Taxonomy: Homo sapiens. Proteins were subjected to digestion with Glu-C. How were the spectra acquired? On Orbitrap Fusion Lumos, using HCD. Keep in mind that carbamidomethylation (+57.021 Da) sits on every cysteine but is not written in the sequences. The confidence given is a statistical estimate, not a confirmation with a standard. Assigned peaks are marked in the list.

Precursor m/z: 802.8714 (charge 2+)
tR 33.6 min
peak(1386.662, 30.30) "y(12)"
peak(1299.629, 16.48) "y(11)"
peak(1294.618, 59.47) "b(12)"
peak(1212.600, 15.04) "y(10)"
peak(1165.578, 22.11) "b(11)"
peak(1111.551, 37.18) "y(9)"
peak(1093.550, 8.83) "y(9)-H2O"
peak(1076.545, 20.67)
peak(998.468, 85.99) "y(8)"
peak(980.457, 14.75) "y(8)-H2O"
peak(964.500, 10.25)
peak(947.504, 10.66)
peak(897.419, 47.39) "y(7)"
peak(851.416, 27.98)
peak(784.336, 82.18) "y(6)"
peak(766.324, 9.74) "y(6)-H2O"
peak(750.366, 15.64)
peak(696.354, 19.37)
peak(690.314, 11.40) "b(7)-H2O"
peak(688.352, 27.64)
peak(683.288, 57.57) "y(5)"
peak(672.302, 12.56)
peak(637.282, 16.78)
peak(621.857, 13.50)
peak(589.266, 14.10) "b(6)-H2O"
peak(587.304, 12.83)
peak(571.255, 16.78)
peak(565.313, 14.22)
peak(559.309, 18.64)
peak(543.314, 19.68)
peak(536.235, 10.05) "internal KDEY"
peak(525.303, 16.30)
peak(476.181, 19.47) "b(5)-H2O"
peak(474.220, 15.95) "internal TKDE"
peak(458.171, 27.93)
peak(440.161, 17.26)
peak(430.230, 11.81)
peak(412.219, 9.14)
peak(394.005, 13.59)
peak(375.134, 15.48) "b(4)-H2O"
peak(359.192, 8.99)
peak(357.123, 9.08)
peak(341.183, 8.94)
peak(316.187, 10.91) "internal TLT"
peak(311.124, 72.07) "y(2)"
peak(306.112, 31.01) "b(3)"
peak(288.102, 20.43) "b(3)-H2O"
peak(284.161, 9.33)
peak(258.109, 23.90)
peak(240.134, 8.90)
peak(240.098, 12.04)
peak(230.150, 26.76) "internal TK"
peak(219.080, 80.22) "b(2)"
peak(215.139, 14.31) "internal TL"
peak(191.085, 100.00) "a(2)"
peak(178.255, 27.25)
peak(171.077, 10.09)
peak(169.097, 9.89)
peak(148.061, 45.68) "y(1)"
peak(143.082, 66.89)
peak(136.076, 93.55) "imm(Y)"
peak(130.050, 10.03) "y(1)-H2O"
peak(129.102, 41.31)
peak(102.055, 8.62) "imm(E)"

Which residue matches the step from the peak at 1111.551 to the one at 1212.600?
The interval measures 101.049 and matches threonine (T), residue mass 101.048.

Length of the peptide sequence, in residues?
Its length is 14 residues.

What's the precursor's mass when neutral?
Neutral mass = 2 × (m/z − 1.00728) = 1603.728 Da.

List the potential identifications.
SMSSTLTLTKDEYE, probability 0.99

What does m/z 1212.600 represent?
m/z 1212.600 is identified as y(10), representing the last 10 residues (TLTLTKDEYE), charge 1+.

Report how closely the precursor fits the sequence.
From the calculated m/z, 802.8716, an error of -0.3 ppm follows.

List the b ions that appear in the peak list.
b2, b3, b11 and b12.